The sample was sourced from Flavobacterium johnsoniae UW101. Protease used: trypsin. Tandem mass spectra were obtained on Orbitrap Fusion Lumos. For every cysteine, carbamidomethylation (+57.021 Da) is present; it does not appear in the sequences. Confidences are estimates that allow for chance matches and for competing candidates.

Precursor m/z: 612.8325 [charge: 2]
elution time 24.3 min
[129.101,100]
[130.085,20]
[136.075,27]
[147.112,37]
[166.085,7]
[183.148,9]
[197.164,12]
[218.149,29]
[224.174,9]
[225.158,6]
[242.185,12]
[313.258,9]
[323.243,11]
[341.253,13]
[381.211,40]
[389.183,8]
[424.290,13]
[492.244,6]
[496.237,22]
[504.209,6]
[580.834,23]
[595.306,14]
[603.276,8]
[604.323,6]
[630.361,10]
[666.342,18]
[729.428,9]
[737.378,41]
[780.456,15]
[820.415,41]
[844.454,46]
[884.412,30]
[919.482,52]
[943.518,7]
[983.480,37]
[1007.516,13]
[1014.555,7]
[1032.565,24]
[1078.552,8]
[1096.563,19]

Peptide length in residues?
Its length is 11 residues.

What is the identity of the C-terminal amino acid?
Lysine, symbol K.

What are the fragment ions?
129.101 is y1-H2O; 919.482 is y9-CH4SO; 844.454 is b8; 737.378 is y7; 820.415 is y8-CH4SO; 381.211 is y3; 147.112 is y1; 983.480 is y9; 884.412 is y8; 218.149 is y2; 136.075 is imm(Y); 1032.565 is y10-CH4SO; 580.834 is prec-CH4SO^2; 496.237 is y4; 130.085 is y1-NH3; 1096.563 is y10; 666.342 is y6; 780.456 is b8-CH4SO; 595.306 is y5; 1007.516 is b9; 341.253 is b3; 424.290 is b4-CH4SO; 242.185 is b2; 323.243 is b3-H2O; 630.361 is b6; 313.258 is a3; 729.428 is b7; 224.174 is b2-H2O; 389.183 is VM[+15.9949]AA internal; 1078.552 is b10; 943.518 is b9-CH4SO; 1014.555 is b10-CH4SO; 225.158 is b2-NH3; 604.323 is prec-NH3^2; 492.244 is y9^2

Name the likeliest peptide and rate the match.
KLVM[+15.9949]AAVDYAK, 0.99

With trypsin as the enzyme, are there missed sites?
Count: 1. Location: after K1.

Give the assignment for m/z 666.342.
Ion: y6. m/z: 666.342. Corresponds to the last 6 residues (AVDYAK), charge 1+.

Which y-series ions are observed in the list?
y1, y2, y3, y4, y5, y6, y7, y8, y9 and y10.